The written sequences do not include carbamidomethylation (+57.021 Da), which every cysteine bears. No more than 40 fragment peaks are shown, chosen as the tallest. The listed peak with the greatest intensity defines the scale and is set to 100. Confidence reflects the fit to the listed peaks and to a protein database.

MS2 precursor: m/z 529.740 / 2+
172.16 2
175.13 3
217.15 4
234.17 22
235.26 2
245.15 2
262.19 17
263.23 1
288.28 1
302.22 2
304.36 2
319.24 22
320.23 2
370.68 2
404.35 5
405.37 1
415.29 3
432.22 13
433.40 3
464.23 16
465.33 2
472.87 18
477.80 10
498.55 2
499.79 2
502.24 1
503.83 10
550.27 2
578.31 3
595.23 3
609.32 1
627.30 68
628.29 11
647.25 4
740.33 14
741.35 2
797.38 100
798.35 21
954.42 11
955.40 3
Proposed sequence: NFGLYCER - confident
Matched intensity: 83% | Bond coverage: 6 of 7 | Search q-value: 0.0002 | Protein match: Aspartate aminotransferase, cytoplasmic (Got1, Q8IHB4) | Position in protein: 284-291 | Measured neutral mass: 1057.465 Da | Stretches of unproven order: C6-E7
Fragment matches: 797.38 = y6, 627.30 = y4, 319.24 = b3, 234.17 = a2, 798.35 = y6 isotope, 472.87 = y7^2+, 262.19 = b2, 464.23 = y3, 740.33 = y5, 432.22 = b4, 628.29 = y4 isotope, 595.23 = b5, 433.40 = b4 isotope, 415.29 = b4-NH3, 175.13 = y1, 578.31 = b5-NH3, 245.15 = b2-NH3, 465.33 = y3 isotope, 741.35 = y5 isotope

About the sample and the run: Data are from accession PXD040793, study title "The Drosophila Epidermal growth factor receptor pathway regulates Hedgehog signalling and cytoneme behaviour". Sampled organism(s): Drosophila melanogaster. The sample: material: whole larvae; genotype: act-Gal4, Gal80ts > UAS-Ihog-RFP; treatment: RFP-Trap pull-down of Ihog-RFP; time: 18 h transgene expression; extract: RFP-Trap immunoprecipitate. Protein digestion was performed with trypsin. Fragmentation was carried out by CID, with LTQ Orbitrap Velos as the instrument. MS2 resolution: low (0.5 m/z tolerance).